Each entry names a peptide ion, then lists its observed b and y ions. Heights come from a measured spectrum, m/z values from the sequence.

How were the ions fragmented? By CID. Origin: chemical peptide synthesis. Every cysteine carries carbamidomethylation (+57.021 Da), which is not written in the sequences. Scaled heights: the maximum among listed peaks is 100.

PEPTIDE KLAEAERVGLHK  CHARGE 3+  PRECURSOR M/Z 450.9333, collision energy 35
147.113 4 = y1
157.115 1 = b3 2+
199.132 1 = y3 2+
242.186 2 = b2
257.155 1 = b5 2+
277.176 1 = y5 2+
284.172 1 = y2
313.223 1 = b3
355.227 3 = y6 2+
399.727 3 = b7 2+
419.748 1 = y7 2+
442.266 6 = b4
449.261 1 = b8 2+
454.277 1 = y4
455.267 4 = y8 2+
477.772 1 = b9 2+
513.303 1 = b5
519.788 3 = y9 2+
553.346 2 = y5
555.307 62 = y10 2+
611.849 100 = y11 2+
642.346 1 = b6
709.447 1 = y6
798.447 1 = b7
838.489 1 = y7
897.515 1 = b8
909.526 1 = y8
954.537 1 = b9
1038.569 1 = y9
1067.621 1 = b10
1109.606 1 = y10

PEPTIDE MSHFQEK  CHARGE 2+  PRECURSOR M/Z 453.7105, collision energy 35
147.113 3 = y1
219.080 3 = b2
252.107 1 = b4 2+
276.145 3 = y4 2+
276.155 3 = y2
316.136 1 = b5 2+
344.674 100 = y5 2+
356.139 6 = b3
380.658 1 = b6 2+
388.190 21 = y6 2+
404.214 3 = y3
503.207 3 = b4
551.282 23 = y4
631.266 3 = b5
688.341 18 = y5
760.308 8 = b6
775.373 15 = y6

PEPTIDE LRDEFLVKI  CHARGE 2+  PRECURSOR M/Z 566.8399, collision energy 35
257.635 1 = b4 2+
260.197 16 = y2
270.192 1 = b2
310.213 1 = y5 2+
331.169 1 = b5 2+
359.265 4 = y3
385.219 5 = b3
387.711 1 = b6 2+
437.245 3 = b7 2+
472.349 2 = y4
501.293 10 = b8 2+
510.298 36 = y8 2+
514.262 5 = b4
619.418 2 = y5
661.330 4 = b5
748.460 2 = y6
774.414 28 = b6
863.487 1 = y7
873.483 100 = b7
1001.578 5 = b8
1019.588 1 = y8

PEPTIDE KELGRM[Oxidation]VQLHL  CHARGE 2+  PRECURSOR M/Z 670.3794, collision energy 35
258.145 1 = b2
269.161 11 = y2
305.190 1 = y5 2+
366.197 1 = b6 2+
371.229 1 = b3
382.245 5 = y3
428.250 1 = b4
479.761 1 = b8 2+
485.269 1 = y8 2+
510.303 1 = y4
536.303 3 = b9 2+
541.811 21 = y9 2+
584.352 2 = b5
604.832 100 = b10 2+
606.332 12 = y10 2+
609.372 1 = y5
731.387 1 = b6
756.407 1 = y6
830.455 5 = b7
912.508 1 = y7
958.514 9 = b8
969.530 2 = y8
1071.598 22 = b9
1082.614 4 = y9
1208.657 1 = b10
1211.656 37 = y10

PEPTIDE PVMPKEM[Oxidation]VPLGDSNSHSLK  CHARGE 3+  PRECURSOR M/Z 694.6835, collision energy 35
197.128 2 = b2
260.197 1 = y2
277.162 1 = b5 2+
286.164 1 = y5 2+
328.169 9 = b3
343.185 1 = y6 2+
347.229 3 = y3
386.701 3 = y7 2+
415.201 2 = b7 2+
425.222 2 = b4
444.215 2 = y8 2+
464.735 6 = b8 2+
472.725 6 = y9 2+
484.288 3 = y4
513.262 4 = b9 2+
529.267 4 = y10 2+
553.317 4 = b5
569.804 14 = b10 2+
571.320 8 = y5
577.794 64 = y11 2+
598.314 5 = b11 2+
627.328 4 = y12 2+
655.828 6 = b12 2+
685.363 25 = y6
699.344 1 = b13 2+
756.365 3 = b14 2+
765.367 5 = y14 2+
772.395 10 = y7
799.881 2 = b15 2+
829.395 11 = b7
829.414 11 = y15 2+
868.411 5 = b16 2+
877.941 100 = y16 2+
887.422 9 = y8
911.927 11 = b17 2+
928.463 30 = b8
943.461 73 = y17 2+
944.443 61 = y9
968.469 8 = b18 2+
992.995 5 = y18 2+
1025.516 1 = b9
1057.527 8 = y10
1138.600 1 = b10
1154.580 21 = y11
1195.621 1 = b11
1253.648 1 = y12
1310.648 1 = b12
1397.680 1 = b13
1400.684 1 = y13
1529.726 1 = y14
1598.755 1 = b15